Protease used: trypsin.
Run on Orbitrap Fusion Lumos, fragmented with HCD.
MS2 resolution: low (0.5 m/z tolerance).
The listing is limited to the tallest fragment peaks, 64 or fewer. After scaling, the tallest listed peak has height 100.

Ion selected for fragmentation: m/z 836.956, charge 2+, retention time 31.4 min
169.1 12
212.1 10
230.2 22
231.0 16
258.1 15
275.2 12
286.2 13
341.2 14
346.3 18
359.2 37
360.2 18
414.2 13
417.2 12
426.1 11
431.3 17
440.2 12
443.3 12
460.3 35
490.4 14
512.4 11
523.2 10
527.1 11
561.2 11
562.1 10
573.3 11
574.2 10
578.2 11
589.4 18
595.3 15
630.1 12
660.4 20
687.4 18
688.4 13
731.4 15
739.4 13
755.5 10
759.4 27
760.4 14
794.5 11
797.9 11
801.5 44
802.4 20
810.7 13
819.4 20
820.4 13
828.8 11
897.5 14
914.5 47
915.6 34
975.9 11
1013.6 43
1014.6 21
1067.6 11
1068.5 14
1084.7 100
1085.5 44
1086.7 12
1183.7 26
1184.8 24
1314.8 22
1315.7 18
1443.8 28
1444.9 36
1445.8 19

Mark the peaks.
275.2: y2, 346.3: y3, 460.3: y4, 573.3: y5, 687.4: y6, 801.5: y7, 914.5: y8, 1013.6: y9, 1084.7: y10, 1183.7: y11, 1314.8: y12, 1443.8: y13, 230.2: b2, 359.2: b3, 490.4: b4, 589.4: b5, 660.4: b6, 759.4: b7, 258.1: y2-NH3, 443.3: y4-NH3, 897.5: y8-NH3, 1067.6: y10-NH3, 212.1: b2-H2O, 341.2: b3-H2O, 731.4: a7, 760.4: b7 isotope, 802.4: y7 isotope, 915.6: y8 isotope, 1014.6: y9 isotope, 1085.5: y10 isotope, 1184.8: y11 isotope, 1315.7: y12 isotope

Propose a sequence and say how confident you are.
1. TKEMVAVLNNINAQK 99%

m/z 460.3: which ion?
Ion y4 is the peak at m/z 460.3: the last 4 residues (NAQK), charge 1+.